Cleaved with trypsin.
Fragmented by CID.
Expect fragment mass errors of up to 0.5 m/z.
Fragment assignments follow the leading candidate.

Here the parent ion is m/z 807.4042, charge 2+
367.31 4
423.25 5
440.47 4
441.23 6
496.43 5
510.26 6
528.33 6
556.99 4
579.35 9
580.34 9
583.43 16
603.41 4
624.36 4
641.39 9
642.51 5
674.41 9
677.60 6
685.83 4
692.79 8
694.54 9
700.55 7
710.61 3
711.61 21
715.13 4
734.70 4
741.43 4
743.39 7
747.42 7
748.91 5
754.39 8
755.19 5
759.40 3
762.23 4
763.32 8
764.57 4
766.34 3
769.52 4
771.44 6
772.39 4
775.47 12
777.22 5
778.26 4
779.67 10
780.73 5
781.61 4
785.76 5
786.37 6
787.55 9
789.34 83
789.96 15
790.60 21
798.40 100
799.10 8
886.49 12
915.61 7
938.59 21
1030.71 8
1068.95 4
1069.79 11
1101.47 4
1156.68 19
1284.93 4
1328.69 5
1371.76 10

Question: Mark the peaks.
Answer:
- 367.31: y3 +VLK[Label:13C(6)15N(2)]
- 496.43: y4 +E
- 583.43: y5 +S
- 711.61: y6 +Q
- 938.59: y8 +QV
- 1069.79: y9 +M
- 1156.68: y10 +S
- 1371.76: y12 +SQ
- 694.54: y6-NH3
- 441.23: b4-NH3
- 528.33: b5-NH3
- 786.37: b7-H2O
- 886.49: b8-NH3
- 1101.47: b10-NH3
- 1328.69: b12-H2O
- 798.40: p-H2O++

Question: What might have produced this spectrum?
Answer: QNSQSMQVQSEVLK[Label:13C(6)15N(2)]
Match confidence: secure

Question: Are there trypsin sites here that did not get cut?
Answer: Missed sites: 0.

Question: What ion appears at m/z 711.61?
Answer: Peak m/z 711.61 -> y6: the last 6 residues (QSEVLK), charge 1+.

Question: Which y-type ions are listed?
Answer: y3, y4, y5, y6, y8, y9, y10 and y12.